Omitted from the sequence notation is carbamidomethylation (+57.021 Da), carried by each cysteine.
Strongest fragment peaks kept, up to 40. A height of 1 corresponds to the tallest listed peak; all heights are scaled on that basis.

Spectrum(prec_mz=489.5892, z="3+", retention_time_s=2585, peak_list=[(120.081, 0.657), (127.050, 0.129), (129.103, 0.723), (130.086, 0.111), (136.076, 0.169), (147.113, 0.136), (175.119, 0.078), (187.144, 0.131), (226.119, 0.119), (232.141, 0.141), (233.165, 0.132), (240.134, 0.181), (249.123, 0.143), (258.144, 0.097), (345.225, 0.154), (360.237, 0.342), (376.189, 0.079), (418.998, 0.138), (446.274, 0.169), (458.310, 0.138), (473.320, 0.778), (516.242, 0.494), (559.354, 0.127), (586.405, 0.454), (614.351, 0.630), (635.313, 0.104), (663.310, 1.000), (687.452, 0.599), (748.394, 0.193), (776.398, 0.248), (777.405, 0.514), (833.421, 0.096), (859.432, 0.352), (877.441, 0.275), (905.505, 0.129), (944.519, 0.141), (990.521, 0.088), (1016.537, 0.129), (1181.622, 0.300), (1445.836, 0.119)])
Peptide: GDIFEKYPQLEK (prob. 0.90)
PTMs: none; Chemical formula: C68H103N15O21; Calculated mass: 1465.7453 Da; Precursor error: +0.3 ppm; Backbone bonds with an ion: 5 of 11
Fragment assignments: F immonium 120.081; y1-H2O 129.103; y1-NH3 130.086; Y immonium 136.076; y1 147.113; a3 258.144; DIF internal 376.189; y5 614.351; y6 777.405; y7 905.505; y8-H2O 1016.537; y9 1181.622
Probable second peptide in the scan: TREEFLTLLGRK (3+, m/z 488.28): y3 360.237; y4 473.320; b4 516.242; y5 586.405; b5 663.310; y6 687.452; b6 776.398; b7 877.441; b8 990.521

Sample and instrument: In terms of species, the sample is from Candida albicans. Recorded for this sample: strain: T0; genotype: wild type; material: cells; medium: YPD; time: exponential phase (OD 1.0-1.5). The protease used was trypsin. Instrument = Q Exactive.